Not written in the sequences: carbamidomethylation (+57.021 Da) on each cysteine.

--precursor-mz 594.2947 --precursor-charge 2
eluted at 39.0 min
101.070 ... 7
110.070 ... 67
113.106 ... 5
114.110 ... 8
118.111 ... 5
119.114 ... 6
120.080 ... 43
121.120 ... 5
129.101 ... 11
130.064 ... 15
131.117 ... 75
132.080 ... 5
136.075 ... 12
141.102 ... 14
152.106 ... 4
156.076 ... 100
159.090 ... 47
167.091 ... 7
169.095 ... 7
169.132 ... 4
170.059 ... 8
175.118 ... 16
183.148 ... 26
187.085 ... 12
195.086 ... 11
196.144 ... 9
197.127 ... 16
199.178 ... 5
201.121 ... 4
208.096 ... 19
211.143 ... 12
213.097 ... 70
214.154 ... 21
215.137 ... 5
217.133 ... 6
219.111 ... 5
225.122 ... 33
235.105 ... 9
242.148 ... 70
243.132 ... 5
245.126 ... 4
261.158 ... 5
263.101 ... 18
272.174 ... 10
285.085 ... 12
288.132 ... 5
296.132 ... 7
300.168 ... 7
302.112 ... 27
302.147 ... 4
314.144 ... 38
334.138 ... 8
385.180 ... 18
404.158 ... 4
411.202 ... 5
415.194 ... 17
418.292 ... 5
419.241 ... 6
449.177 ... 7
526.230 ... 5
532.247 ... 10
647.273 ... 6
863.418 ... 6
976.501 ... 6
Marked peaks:
y1+ +H 156.076
y2+ +G 213.097
y3+ +T 314.144
y4+ +A 385.180
y5+ +F 532.247
y6+ +D 647.273
b2+ +LQ 242.148
y2-H2O+ 195.086
y3-H2O+ 296.132
b2-NH3+ 225.122
a2+ 214.154
FA internal 219.111
DF-CO internal 235.105
DF internal 263.101
LW-CO internal 272.174
LW internal 300.168
WD internal 302.112
DFA internal 334.138
LWD internal 415.194
WDF internal 449.177
immonium Q 101.070
immonium H 110.070
immonium F 120.080
immonium W 159.090
Putative IDs:
  LQLWDFATGH - 99%
Formula: C56H78N14O15
Monoisotopic mass: 1186.5771 Da
Precursor mass error: -1.9 ppm
Matched intensity: 63%
Neutral mass: 1186.575 Da
Specificity: one end was not made by the enzyme

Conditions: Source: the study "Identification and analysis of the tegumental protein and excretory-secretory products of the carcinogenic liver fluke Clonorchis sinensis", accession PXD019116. Organisms in this study: Rattus norvegicus and Clonorchis sinensis. Sample details: time: adult stage. Protease for the digest: trypsin. Instrument: LTQ Orbitrap Elite.